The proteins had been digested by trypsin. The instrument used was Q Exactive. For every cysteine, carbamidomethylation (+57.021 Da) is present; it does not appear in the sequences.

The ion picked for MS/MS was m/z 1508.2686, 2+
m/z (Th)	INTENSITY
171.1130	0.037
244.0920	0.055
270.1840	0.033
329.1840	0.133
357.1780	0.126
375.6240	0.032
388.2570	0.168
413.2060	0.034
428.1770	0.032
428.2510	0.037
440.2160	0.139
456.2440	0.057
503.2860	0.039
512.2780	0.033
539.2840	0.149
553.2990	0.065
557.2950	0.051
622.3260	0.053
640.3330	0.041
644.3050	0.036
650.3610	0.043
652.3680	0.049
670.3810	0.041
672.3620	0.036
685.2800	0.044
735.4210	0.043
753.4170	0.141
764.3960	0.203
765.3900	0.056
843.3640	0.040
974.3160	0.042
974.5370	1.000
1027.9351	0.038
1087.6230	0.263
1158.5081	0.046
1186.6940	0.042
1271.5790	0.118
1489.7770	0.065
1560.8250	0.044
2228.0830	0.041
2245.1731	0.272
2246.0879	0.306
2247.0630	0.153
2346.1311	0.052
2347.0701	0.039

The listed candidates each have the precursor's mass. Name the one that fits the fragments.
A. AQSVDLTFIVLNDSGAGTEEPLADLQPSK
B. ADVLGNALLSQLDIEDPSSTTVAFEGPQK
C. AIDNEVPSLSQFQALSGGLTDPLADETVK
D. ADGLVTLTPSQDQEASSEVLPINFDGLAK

(D)

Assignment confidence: 0.99
Marked peaks: int(GL) (171.1130) | b3 (244.0920) | int(GLV) (270.1840) | a4 (329.1840) | b4 (357.1780) | y4 (388.2570) | int(PSQD) (428.1770) | a5 (428.2510) | b5 (456.2440) | y5 (503.2860) | b6-H2O (539.2840) | b6 (557.2950) | int(PINFDG) (644.3050) | y6 (650.3610) | b7-H2O (652.3680) | b7 (670.3810) | int(PSQDQE) (685.2800) | b8-H2O (753.4170) | y7 (764.3960) | y9 (974.5370) | y10 (1087.6230) | y11 (1186.6940) | y14 (1489.7770) | y15 (1560.8250) | y21-NH3 (2228.0830) | y22 (2346.1311)